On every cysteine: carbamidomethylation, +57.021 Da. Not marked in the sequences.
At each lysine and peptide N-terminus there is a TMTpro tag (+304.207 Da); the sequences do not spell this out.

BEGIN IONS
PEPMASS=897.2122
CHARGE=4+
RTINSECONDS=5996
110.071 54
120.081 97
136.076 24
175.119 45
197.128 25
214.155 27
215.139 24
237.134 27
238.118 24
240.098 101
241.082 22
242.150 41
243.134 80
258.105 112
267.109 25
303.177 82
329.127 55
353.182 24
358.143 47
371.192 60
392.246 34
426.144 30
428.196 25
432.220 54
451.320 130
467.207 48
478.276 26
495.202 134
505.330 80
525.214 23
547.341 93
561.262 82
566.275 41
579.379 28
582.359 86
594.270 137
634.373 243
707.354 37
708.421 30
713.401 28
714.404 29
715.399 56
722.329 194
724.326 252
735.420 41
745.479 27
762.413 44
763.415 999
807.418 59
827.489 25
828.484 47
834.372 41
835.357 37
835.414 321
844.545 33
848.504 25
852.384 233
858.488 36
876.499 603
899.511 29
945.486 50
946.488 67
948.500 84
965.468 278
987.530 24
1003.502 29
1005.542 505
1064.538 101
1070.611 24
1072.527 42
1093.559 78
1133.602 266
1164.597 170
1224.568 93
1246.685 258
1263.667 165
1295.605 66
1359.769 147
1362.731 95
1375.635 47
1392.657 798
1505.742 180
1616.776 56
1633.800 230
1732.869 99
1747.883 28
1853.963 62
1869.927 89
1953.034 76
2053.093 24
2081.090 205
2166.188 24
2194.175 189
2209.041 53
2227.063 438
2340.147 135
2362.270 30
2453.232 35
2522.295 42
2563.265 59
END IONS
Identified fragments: 110.071 [imm(H)]; 136.076 [imm(Y)]; 175.119 [y1]; 214.155 [int QL-CO]; 215.139 [int LE-CO]; 237.134 [int HV]; 242.150 [int QL]; 243.134 [int LE]; 267.109 [int EH]; 303.177 [y2]; 329.127 [int PAC]; 353.182 [int LEQ-H2O]; 358.143 [int PME]; 371.192 [int LEQ]; 392.246 [b1]; 428.196 [int PACV]; 432.220 [y3]; 478.276 [int HVQL]; 495.202 [int PMEH]; 505.330 [b2]; 561.262 [y4]; 594.270 [int PMEHV]; 634.373 [b3]; 722.329 [int PMEHVQ]; 724.326 [y5]; 735.420 [a4]; 763.415 [b4]; 834.372 [y6-H2O]; 835.357 [y6-NH3]; 848.504 [a5]; 852.384 [y6]; 858.488 [b5-H2O]; 876.499 [b5]; 965.468 [y7]; 987.530 [b6-H2O]; 1005.542 [b6]; 1064.538 [y8]; 1133.602 [b7]; 1224.568 [y9]; 1246.685 [b8]; 1295.605 [y10]; 1359.769 [b9]; 1375.635 [y11-NH3]; 1392.657 [y11]; 1505.742 [y12]; 1616.776 [y13-NH3]; 1633.800 [y13]; 1732.869 [y14]; 1853.963 [b13]; 1869.927 [y15]; 1953.034 [b14]; 2053.093 [a15]; 2081.090 [b15]; 2166.188 [a16]; 2194.175 [b16]; 2209.041 [y18-H2O]; 2227.063 [y18]; 2340.147 [y19]; 2362.270 [b18]; 2453.232 [y20]; 2522.295 [b19]; 2563.265 [y21-H2O]
Putative peptide: SLEELEQLIPMEHVQLPACVLQYEEQR
Estimated confidence: 99%
Mods: only the fixed ones; Elemental formula: C151[13C]7H254N38[15N]2O50S2; Calculated mass: 3584.8179 Da; Precursor mass error: +0.5 ppm; Intensity explained: 78%; Backbone bonds with an ion: 24 of 26; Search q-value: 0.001; Precursor neutral mass: 3584.820 Da; Specificity: one end was not made by the enzyme; Stretches of unproven order: P10-E12

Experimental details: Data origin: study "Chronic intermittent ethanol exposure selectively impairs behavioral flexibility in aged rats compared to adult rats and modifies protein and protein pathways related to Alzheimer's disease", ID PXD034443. The sample derives from Rattus norvegicus. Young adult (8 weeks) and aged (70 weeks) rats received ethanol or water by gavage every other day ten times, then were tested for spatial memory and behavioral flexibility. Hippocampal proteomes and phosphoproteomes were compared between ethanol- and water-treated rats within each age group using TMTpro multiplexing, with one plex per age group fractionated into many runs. Proteins were subjected to digestion with trypsin. MS instrument: Q Exactive HF.